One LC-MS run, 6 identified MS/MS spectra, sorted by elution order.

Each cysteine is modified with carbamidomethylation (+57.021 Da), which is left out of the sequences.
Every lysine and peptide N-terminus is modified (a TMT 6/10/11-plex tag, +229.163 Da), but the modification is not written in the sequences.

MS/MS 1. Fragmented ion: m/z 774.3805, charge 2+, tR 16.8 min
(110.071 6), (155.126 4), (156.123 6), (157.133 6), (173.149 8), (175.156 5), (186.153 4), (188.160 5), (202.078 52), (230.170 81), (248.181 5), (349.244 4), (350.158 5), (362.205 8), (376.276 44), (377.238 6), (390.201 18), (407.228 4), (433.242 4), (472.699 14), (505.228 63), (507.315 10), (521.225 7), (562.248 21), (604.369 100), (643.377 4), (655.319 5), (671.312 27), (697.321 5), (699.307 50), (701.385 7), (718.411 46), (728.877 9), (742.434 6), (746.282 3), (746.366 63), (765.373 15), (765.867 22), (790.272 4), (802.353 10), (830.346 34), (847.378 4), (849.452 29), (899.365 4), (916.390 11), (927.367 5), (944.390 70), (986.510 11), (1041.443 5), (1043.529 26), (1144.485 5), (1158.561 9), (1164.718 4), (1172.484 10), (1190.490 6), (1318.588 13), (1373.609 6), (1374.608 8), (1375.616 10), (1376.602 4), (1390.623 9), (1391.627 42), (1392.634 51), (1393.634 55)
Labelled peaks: y1 = 376.276; y2 = 507.315; y3 = 604.369; y4 = 718.411; y5 = 849.452; y6 = 986.510; y7 = 1043.529; y8 = 1158.561; b1 = 390.201; b2 = 505.228; b3 = 562.248; b4 = 699.307; b4^2+ = 350.158; b5 = 830.346; b6 = 944.390; b6^2+ = 472.699; b7 = 1041.443; b7^2+ = 521.225; b8 = 1172.484; y4-NH3 = 701.385; b6-NH3 = 927.367; a1 = 362.205; a4 = 671.312; a5 = 802.353; a6 = 916.390; a8 = 1144.485; prec-H2O^2+ = 765.373; prec-NH3^2+ = 765.867; immonium H = 110.071; whole tag = 230.170
Putative peptide: CDGHMNPMK
Conf.: 0.99
Intensity explained: 64%
Bond coverage: 8 of 8
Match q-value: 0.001
Neutral mass: 1546.746 Da
Order taken from the database: none

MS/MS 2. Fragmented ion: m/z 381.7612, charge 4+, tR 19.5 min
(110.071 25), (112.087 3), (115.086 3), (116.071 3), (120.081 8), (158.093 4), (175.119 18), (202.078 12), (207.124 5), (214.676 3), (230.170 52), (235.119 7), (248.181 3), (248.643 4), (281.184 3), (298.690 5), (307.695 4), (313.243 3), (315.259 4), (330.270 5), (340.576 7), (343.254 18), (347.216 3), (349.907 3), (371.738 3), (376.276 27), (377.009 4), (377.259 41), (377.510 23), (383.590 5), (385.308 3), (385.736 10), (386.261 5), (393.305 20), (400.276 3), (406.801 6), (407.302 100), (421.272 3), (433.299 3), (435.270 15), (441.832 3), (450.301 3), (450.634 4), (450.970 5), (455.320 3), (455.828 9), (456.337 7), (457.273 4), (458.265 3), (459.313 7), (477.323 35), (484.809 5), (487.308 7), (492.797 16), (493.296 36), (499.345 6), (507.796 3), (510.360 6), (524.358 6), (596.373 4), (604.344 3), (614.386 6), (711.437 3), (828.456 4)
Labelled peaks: y1 = 376.276; y2 = 477.323; y3 = 614.386; y3^2+ = 307.695; y4 = 711.437; b1 = 343.254; b2 = 456.337; b3^2+ = 407.302; b4^2+ = 455.828; b5^2+ = 524.358; b5^3+ = 349.907; b6^3+ = 383.590; y2-H2O = 459.313; y3-H2O = 596.373; y3-H2O^2+ = 298.690; y4-H2O^2+ = 347.216; a1 = 315.259; prec-H2O^4+ = 377.259; int. PH-CO = 207.124; int. PH = 235.119; int. KP = 455.320; immonium H = 110.071; whole tag = 230.170; prec-H2O^4+ isotope = 377.510
Putative peptide: LIKPHTK
Conf.: 0.99
Intensity explained: 61%
Bond coverage: 6 of 6
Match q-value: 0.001
Neutral mass: 1523.016 Da
Order taken from the database: none

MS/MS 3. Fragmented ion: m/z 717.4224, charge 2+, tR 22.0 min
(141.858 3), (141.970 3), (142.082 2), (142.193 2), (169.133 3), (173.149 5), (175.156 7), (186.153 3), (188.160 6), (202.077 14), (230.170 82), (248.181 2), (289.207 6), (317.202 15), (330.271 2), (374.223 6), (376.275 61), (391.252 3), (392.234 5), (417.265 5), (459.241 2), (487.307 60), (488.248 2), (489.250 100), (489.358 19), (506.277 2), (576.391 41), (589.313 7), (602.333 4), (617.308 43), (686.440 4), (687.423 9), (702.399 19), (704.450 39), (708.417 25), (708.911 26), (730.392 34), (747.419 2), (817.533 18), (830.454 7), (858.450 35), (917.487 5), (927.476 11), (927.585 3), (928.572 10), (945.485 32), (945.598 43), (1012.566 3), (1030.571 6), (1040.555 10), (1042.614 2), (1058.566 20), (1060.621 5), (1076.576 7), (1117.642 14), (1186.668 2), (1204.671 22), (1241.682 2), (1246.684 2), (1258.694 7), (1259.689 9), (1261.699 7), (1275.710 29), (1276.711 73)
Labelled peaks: y1 = 376.275; y2 = 489.358; y3 = 576.391; y4 = 704.450; y5 = 817.533; y6 = 945.598; y7 = 1060.621; y8 = 1117.642; b1 = 317.202; b2 = 374.223; b3 = 489.250; b4 = 617.308; b5 = 730.392; b6 = 858.450; b7 = 945.485; b8 = 1058.566; y4-H2O = 686.440; y4-NH3 = 687.423; y6-H2O = 927.585; y6-NH3 = 928.572; y7-H2O = 1042.614; b7-H2O = 927.476; b8-H2O = 1040.555; a1 = 289.207; a4 = 589.313; a5 = 702.399; a6 = 830.454; a7 = 917.487; a8 = 1030.571; prec-H2O^2+ = 708.417; prec-NH3^2+ = 708.911; whole tag = 230.170
Putative peptide: SGDQIQSIK
Conf.: 0.99
Intensity explained: 72%
Bond coverage: 8 of 8
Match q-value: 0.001
Neutral mass: 1432.830 Da
Order taken from the database: none

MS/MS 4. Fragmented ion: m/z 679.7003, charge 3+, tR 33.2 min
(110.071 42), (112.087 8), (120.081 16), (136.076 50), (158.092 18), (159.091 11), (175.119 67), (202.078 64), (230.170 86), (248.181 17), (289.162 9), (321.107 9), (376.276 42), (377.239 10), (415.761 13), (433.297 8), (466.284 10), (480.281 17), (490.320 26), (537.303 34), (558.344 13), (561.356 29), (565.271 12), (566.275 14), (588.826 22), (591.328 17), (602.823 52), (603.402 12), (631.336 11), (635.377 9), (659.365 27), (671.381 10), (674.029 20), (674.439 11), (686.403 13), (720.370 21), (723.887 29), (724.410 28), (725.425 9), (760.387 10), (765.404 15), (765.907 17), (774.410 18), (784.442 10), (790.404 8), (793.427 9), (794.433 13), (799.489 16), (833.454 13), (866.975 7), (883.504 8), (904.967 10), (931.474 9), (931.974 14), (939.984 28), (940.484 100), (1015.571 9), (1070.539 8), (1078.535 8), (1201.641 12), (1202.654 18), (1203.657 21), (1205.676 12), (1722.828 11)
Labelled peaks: y1 = 175.119; y5 = 591.328; y6 = 720.370; y7 = 833.454; y9 = 1078.535; b4^2+ = 415.761; b5^2+ = 480.281; b6^2+ = 537.303; b7^2+ = 602.823; b8^2+ = 659.365; b9^2+ = 723.887; b10^2+ = 774.410; y1-NH3 = 158.092; b10-H2O^2+ = 765.404; prec-NH3^3+ = 674.029; immonium R-NH3 = 112.087; whole tag = 230.170; b10-H2O^2+ isotope = 765.907
Putative peptide: GKGEENMIETLAMR
Conf.: 0.99
Intensity explained: 36%
Bond coverage: 8 of 13
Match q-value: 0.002
Neutral mass: 2036.079 Da
Order taken from the database: G1-E4, L11-M13

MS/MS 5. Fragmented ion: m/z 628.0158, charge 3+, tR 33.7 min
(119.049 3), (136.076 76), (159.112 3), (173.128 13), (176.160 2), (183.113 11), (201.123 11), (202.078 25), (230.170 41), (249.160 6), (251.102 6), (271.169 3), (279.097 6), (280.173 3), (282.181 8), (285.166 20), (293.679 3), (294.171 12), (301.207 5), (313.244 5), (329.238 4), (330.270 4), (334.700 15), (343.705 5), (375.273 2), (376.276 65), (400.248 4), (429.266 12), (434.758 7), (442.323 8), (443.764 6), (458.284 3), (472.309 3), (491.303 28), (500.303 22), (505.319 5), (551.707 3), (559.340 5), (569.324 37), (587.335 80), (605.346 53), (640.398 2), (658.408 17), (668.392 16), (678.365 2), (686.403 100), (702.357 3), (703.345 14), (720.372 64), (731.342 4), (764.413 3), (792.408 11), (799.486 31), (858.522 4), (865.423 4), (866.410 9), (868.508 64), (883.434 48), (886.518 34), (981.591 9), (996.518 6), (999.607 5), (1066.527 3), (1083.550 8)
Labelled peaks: y1 = 376.276; y2 = 491.303; y3 = 605.346; y4 = 720.372; y5 = 883.434; y6 = 996.518; y7 = 1083.550; b1 = 301.207; b2 = 429.266; b3 = 500.303; b4 = 587.335; b5 = 686.403; b6 = 799.486; b7 = 886.518; b8 = 999.607; y3-H2O^2+ = 294.171; y4-H2O = 702.357; y4-NH3 = 703.345; y5-H2O = 865.423; y5-NH3 = 866.410; y7-NH3 = 1066.527; b4-H2O = 569.324; b5-H2O = 668.392; b7-H2O = 868.508; b8-H2O = 981.591; a3 = 472.309; a4 = 559.340; a5 = 658.408; a7 = 858.522; int. LS-CO = 173.128; int. LS-H2O = 183.113; int. LS = 201.123; int. YD-CO = 251.102; int. YD = 279.097; immonium Y = 136.076; whole tag = 230.170
Putative peptide: AQASVLSLYDNDK
Conf.: 0.99
Intensity explained: 85%
Bond coverage: 12 of 12
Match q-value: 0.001
Neutral mass: 1881.026 Da
Order taken from the database: none

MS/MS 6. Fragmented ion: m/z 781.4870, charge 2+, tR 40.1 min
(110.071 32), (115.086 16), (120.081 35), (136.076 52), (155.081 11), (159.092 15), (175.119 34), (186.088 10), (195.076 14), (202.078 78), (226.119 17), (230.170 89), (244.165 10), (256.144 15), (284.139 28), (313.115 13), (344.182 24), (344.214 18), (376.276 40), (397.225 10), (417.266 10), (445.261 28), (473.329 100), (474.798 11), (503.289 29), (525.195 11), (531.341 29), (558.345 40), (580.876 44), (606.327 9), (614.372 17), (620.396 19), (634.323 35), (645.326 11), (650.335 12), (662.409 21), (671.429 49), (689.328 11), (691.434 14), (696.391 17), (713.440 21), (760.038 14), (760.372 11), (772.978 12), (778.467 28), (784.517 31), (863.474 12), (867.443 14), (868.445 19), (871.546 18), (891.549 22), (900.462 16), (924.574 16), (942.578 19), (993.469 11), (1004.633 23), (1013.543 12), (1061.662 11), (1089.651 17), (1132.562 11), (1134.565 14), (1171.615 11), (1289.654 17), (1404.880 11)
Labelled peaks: y1 = 376.276; y2 = 473.329; y3 = 620.396; y4 = 691.434; y5 = 778.467; y6 = 891.549; y7 = 1004.633; b1 = 344.214; b2 = 445.261; b3 = 558.345; b4 = 671.429; b5 = 784.517; b6 = 871.546; b7 = 942.578; b8 = 1089.651; b7-H2O = 924.574; a2 = 417.266; a8 = 1061.662; prec-NH3^2+ = 772.978; immonium F = 120.081; whole tag = 230.170
Putative peptide: NTILLSAFPK
Conf.: 0.99
Intensity explained: 44%
Bond coverage: 9 of 9
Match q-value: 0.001
Neutral mass: 1560.959 Da
Order taken from the database: none

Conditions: Material from Chryseobacterium sp. P567 was analysed. Enzymatic digestion was performed using trypsin. Data were collected with HCD fragmentation on Orbitrap Exploris 480.